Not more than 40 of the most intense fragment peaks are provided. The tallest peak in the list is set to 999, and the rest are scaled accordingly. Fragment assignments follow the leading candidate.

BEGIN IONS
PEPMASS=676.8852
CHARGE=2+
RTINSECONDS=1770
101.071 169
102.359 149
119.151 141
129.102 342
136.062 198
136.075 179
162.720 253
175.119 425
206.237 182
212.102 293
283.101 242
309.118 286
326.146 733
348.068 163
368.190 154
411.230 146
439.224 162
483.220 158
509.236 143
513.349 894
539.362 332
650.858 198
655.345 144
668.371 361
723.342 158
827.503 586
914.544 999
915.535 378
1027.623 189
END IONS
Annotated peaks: 101.071 [imm. Q] | 175.119 [y1] | 212.102 [b2] | 309.118 [b3-NH3] | 326.146 [b3] | 439.224 [b4] | 509.236 [b5-NH3] | 513.349 [y4] | 668.371 [prec-NH3++] | 723.342 [b7-H2O] | 827.503 [y7] | 914.544 [y8] | 1027.623 [y9]
Best candidate: (+26.02)-QGNLSSQVPLKR
Probability: 0.85
Modified residues: an acetaldehyde adduct on the N-terminus
Monoisotopic mass: 1351.7572 Da
Bonds covered: 6 of 11
Protein: DNA-dependent protein kinase catalytic subunit (PRKDC, P78527)
Protein positions: 3148-3159
Taxon: Homo sapiens
Neutral mass: 1351.756 Da
Order not shown by the fragments: Q1-G2, S6-V8, P9-K11

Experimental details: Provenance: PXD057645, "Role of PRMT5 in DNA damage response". Sample species: Homo sapiens. The peptides result from digestion with trypsin. MS instrument: Orbitrap Exploris 240 | fragmentation: HCD.